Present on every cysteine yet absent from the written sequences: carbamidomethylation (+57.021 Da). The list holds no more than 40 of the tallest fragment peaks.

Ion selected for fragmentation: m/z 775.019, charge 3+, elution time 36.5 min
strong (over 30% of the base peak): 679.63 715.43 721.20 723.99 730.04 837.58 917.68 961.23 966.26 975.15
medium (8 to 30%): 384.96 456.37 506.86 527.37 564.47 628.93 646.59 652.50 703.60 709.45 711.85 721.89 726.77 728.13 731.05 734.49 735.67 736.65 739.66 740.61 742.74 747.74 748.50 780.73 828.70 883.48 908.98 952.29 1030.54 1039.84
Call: no confident match

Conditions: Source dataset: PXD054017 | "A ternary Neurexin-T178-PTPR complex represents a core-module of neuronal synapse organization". Organisms in this study: Mus musculus and Rattus norvegicus. Digestion of the proteins employed trypsin. How were the ions fragmented? By CID. The fragment scans are low resolution (about ±0.5 m/z).